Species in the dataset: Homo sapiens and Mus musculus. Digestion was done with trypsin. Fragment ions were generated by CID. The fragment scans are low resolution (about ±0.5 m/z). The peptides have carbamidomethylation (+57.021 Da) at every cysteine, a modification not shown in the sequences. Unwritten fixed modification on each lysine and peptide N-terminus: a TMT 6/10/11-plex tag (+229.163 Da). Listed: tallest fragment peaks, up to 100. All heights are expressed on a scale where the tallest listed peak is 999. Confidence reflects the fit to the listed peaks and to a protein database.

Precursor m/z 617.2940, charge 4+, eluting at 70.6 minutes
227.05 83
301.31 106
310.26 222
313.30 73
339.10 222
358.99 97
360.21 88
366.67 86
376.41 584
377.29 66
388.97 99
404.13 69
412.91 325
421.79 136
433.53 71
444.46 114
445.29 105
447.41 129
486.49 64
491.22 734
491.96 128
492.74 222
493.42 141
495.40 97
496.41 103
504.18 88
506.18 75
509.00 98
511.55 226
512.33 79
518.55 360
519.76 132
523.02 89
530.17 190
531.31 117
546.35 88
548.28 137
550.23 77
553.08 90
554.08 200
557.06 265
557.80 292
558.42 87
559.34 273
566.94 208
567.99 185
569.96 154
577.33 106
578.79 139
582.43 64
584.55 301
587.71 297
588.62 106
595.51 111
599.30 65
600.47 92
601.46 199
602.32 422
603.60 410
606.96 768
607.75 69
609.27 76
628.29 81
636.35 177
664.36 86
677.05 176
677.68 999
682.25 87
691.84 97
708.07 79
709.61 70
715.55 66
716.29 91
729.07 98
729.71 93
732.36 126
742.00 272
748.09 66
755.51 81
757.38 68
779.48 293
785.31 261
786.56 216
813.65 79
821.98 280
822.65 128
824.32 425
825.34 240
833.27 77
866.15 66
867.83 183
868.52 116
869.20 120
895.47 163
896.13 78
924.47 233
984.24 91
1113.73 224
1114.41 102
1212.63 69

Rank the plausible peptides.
{"GNEFFCEVDEDYIQDK": 0.99}

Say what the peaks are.
376.41 y1 | 377.29 y1 13C | 412.91 b5^2 | 491.22 y2 | 506.18 y6^2 | 601.46 y3-18 | 606.96 b8^2 | 628.29 y8^2 | 664.36 b9^2 | 677.68 y9^2 | 715.55 y4-17 | 729.07 b10^2 | 732.36 y4 | 742.00 y10^2 | 786.56 b11^2 | 821.98 y11^2 | 824.32 b5 | 825.34 b5 13C | 895.47 y5 or y12^2 | 924.47 b13^2 | 1113.73 b7 | 1212.63 b8

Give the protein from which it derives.
Casein kinase II subunit beta (CSNK2B, P67870, Homo sapiens), residues 18 to 33 (not unique: other genes encoding it, 2).

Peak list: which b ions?
b5, b7, b8, b9, b10, b11 and b13.

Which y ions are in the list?
y1, y2, y4, y6, y8, y9, y10 and y11.